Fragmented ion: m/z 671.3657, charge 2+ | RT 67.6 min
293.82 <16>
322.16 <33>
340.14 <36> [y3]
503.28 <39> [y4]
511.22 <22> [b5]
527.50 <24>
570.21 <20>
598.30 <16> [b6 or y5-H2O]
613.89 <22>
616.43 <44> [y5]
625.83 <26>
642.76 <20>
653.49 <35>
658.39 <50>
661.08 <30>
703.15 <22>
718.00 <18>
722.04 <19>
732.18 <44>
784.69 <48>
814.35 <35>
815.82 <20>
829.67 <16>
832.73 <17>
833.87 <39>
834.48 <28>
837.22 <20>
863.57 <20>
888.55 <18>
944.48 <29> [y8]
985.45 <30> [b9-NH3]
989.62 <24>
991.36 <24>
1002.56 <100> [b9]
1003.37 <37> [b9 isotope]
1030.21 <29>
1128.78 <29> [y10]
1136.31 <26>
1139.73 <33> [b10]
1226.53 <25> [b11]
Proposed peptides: {"NVALLSQLYHSP": "99%"}
Mods: none
Calculated mass: 1340.7089 Da
Cleavages seen: 8 of 11
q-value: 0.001
Organism: Homo sapiens
Neutral mass: 1340.717 Da
Peptide ends: one end was not made by the enzyme
Stretches of unproven order: N1-V2, A3-L4, S6-Q7

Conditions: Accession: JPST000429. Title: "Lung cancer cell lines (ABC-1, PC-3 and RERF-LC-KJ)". This sample is of Homo sapiens origin. Sample details: strain: ABC-1; material: cells; health: lung adenocarcinoma. Proteolysis: trypsin. How were the spectra acquired? On LTQ Orbitrap, using CID. Fragment masses are of low resolution, good to about 0.5 m/z.